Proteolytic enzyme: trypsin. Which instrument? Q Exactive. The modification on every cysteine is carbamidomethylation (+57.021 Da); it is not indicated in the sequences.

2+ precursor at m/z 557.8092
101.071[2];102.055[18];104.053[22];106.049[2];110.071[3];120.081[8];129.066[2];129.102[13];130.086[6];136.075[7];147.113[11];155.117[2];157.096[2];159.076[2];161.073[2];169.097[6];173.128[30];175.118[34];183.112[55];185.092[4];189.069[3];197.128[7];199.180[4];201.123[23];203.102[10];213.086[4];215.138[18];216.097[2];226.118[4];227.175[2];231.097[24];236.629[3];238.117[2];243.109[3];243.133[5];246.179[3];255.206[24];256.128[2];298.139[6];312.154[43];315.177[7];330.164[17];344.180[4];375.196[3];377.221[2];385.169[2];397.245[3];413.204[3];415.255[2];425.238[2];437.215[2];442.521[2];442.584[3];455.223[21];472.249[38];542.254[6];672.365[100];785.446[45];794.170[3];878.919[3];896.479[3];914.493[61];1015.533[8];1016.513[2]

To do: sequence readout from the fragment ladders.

For precursor m/z 557.8092 and charge 2+: neutral mass 1113.604 Da.

For the y series, read from the C-terminus and start from water plus a proton (19.018):
y1 175.118: +156.100 = R
y3 375.196: +200.078 = a gap that may be A + E (this step gives no order)
y4 472.249: +97.053 = P
y6 672.365: +200.116 = a gap that may be L/I + S, or T + V (this step gives no order)
y7 785.446: +113.081 = L/I
y8 914.493: +129.047 = E
y9 1015.533: +101.040 = T
MH+ - last y ion: 99.08 = V

b ladder, starting at 1.007 for a proton, read from the N-terminus:
b2 201.123: +200.116 = a gap that may be L/I + S, or T + V (this step gives no order)
b3 330.164: +129.041 = E

Result: VTEL<gap 200.116>P<gap 200.078>R, incomplete where a mass is shown. L stands for leucine or isoleucine, which have the same mass.

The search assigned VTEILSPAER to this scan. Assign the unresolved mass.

- LS: calculated 200.116, observed 200.116
- AE: calculated 200.080, observed 200.078
The whole peptide comes to 1113.603 Da, against 1113.604 measured.

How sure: 0.99
Peak assignments:
102.06: imm(E)
157.10: internal SP-CO
169.10: internal PA
173.13: a_2
175.12: y_1
183.11: b_2-H2O
185.09: internal SP
199.18: internal IL-CO
201.12: b_2
203.10: internal TE-CO
213.09: internal TE-H2O
215.14: internal EI-CO
227.18: internal IL
231.10: internal TE
238.12: internal SPA-H2O
243.13: internal EI
256.13: internal SPA
298.14: internal PAE
312.15: b_3-H2O
330.16: b_3
344.18: internal TEI
375.20: y_3
385.17: internal SPAE
425.24: b_4-H2O
455.22: y_4-NH3
472.25: y_4
542.25: y_5-NH3
672.37: y_6
785.45: y_7
896.48: y_8-H2O
914.49: y_8
1015.53: y_9